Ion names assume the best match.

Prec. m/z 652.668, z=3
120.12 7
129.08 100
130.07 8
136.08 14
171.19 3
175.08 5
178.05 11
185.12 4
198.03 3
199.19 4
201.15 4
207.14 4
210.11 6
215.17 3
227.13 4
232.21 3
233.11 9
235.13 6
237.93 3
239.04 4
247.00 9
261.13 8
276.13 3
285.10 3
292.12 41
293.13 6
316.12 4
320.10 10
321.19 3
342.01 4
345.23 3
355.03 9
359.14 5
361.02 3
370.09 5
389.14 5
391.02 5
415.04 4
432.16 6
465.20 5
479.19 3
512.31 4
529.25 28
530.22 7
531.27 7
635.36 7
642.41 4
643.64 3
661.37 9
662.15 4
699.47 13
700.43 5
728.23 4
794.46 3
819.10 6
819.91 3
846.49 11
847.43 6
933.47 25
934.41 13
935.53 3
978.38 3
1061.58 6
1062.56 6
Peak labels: {"y1 +R": 175.08, "y2 +G": 232.21, "y3 +I": 345.23, "y4 +S": 432.16, "y5 +P": 529.25, "y6 +L": 642.41, "y7 +G": 699.47, "y8 +F": 846.49, "y9 +S": 933.47, "y10 +K": 1061.58, "y12++ +PY": 661.37, "b2 +[+57.0215]-VY": 320.10, "b5 +AED": 635.36, "a1": 129.08, "a2": 292.12, "F immonium": 120.12, "Y immonium": 136.08, "y5 iso1": 530.22, "y7 iso1": 700.43, "y8 iso1": 847.43, "y9 iso1": 934.41}
First choice: [+57.0215]-VYAEDPYKSFGLPSIGR
Estimated confidence: fair, 70%
Competing matches: nothing close
Precursor neutral mass: 1954.982 Da

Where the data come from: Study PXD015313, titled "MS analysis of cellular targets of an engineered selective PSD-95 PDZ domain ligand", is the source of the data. The biological source of the sample is Rattus norvegicus. Streptavidin pull-down of biotinylated baits from rat brain RIPA lysate; SDS-PAGE, in-gel trypsin digestion; nanoLC C18 (50 cm) 105 min gradient; Orbitrap Fusion Lumos, positive DDA, HCD, ion trap MS/MS. Conditions of this sample: strain: Sprague-Dawley; material: brain lysate pull-down; extract: streptavidin pull-down, in-gel tryptic digest. Protease used: trypsin. Acquired on Orbitrap Fusion Lumos with HCD. MS2 resolution: low (0.5 m/z tolerance).